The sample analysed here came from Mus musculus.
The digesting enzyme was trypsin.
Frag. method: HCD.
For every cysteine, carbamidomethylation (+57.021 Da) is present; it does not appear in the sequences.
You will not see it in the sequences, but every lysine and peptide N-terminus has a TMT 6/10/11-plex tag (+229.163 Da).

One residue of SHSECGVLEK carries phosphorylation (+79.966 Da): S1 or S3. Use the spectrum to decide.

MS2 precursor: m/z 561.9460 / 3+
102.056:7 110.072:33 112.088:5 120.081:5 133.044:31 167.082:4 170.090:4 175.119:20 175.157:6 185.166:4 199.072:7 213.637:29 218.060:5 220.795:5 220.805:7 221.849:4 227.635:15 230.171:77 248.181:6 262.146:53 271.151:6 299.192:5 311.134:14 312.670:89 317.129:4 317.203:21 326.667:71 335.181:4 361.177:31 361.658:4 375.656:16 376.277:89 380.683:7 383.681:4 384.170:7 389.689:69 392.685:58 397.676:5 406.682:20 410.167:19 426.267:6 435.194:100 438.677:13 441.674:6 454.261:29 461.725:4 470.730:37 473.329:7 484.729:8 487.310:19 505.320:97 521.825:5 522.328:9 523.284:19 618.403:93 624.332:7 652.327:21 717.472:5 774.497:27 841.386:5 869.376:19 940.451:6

It sits on S3: SHS(ph)ECGVLEK. Fits S3, not S1: b2²⁺ at 227.635, b1 at 317.203 and b2 at 454.261.

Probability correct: 99%
Annotation: 102.056 (immonium E), 110.072 (immonium H), 133.044 (immonium C(cam)), 218.060 (int. CG), 227.635 (b2²⁺), 230.171 (cleaved tag), 262.146 (b3-H3PO4²⁺), 311.134 (b3²⁺), 317.129 (int. CGV), 317.203 (b1), 326.667 (b4-H3PO4²⁺), 375.656 (b4²⁺), 376.277 (y1), 406.682 (b5-H3PO4²⁺), 426.267 (a2), 435.194 (b6-H3PO4²⁺), 454.261 (b2), 484.729 (b7-H3PO4²⁺), 487.310 (y2-H2O), 505.320 (y2), 523.284 (b3-H3PO4), 618.403 (y3), 652.327 (b4-H3PO4), 717.472 (y4), 774.497 (y5), 869.376 (b6-H3PO4)